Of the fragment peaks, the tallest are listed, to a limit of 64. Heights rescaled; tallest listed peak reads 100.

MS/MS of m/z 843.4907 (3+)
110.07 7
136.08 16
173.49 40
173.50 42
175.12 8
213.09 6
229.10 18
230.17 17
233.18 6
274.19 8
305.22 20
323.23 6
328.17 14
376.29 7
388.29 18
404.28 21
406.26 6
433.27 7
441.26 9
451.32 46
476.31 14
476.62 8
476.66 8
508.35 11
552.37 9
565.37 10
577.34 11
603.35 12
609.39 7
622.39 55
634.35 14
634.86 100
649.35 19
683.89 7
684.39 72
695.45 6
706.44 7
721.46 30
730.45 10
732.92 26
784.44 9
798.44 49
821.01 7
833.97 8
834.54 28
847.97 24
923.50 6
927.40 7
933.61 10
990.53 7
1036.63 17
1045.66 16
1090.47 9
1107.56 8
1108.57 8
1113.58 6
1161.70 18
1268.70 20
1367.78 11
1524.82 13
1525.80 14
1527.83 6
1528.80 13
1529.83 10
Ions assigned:
- y1 +K(tmtpro), 451.32
- y2 +N, 565.37
- y3 +G, 622.39
- y4 +V, 721.46
- y5 +L, 834.54
- y6 +V, 933.61
- y8 +PM, 1161.70
- b1 +(tmtpro)-V, 404.28
- b3++ +K(tmtpro)D, 476.31
- b5++ +SD, 577.34
- b6 +D, 1268.70
- b6++, 634.86
- b7 +V, 1367.78
- b7++, 684.39
- b8++ +P, 732.92
- b9++ +M, 798.44
- b10++ +V, 847.97
- a1, 376.29
- internal-PM, 229.10
- internal-VPM, 328.17
- internal-PMVL, 441.26
- intact tag, 305.22
Match: (tmtpro)-VK(tmtpro)DSDDVPMVLVGNK(tmtpro)
Reliability: confident, 99%
Calculated monoisotopic mass: 2527.4501 Da | Matched intensity: 57% | Bond coverage: 12 of 14 | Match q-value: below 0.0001 | Observed mass: 2527.450 Da

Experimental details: This sample is of Mus musculus origin. The peptides result from digestion with trypsin. Mass spectrometer Orbitrap Fusion, fragmentation HCD.